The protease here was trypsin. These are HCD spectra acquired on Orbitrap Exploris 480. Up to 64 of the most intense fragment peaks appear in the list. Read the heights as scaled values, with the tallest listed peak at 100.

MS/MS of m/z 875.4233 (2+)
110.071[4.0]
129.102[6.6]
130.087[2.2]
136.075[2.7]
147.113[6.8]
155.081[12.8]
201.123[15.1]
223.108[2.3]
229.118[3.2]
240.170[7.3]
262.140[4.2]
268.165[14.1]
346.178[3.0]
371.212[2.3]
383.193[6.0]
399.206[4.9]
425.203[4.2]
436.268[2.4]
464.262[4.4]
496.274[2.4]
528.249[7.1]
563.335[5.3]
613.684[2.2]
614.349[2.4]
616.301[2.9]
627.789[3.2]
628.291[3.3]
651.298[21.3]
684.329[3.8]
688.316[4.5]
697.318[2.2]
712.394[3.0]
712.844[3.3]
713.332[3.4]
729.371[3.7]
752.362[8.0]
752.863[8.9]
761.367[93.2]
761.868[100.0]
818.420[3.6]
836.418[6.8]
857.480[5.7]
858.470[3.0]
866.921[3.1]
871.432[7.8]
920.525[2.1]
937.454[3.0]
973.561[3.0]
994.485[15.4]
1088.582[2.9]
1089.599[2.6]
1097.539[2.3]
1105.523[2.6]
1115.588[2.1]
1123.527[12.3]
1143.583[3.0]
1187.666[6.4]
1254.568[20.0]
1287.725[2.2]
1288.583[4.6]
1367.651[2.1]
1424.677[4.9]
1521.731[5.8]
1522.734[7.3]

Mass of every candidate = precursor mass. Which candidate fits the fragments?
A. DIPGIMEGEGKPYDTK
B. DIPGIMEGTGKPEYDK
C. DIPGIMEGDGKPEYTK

DIPGIMEGTGKPEYDK (B). Ion matches (b and y): 15 for A, 18 for B and 15 for C.

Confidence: secure
Peak annotations: {"761.868": "y14++ isotope", "761.367": "y14++", "651.298": "y5+", "1254.568": "y11+", "994.485": "y9+", "201.123": "a2+", "268.165": "int IPG", "155.081": "int PG", "1123.527": "y10+", "752.863": "y14-H2O++ isotope", "752.362": "y14-H2O++", "1522.734": "y14+ isotope", "528.249": "int PGIME", "836.418": "y7+", "147.113": "y1+", "129.102": "y1-H2O+", "383.193": "b4+", "1521.731": "y14+", "399.206": "int PGIM", "1424.677": "y13+", "425.203": "y3+", "262.140": "y2+", "684.329": "y12++", "712.844": "y13++", "628.291": "y11++ isotope", "229.118": "b2+", "627.789": "y11++", "136.075": "imm Y", "1105.523": "y10-H2O+", "496.274": "b5+", "130.087": "y1-NH3+", "1367.651": "y12+"}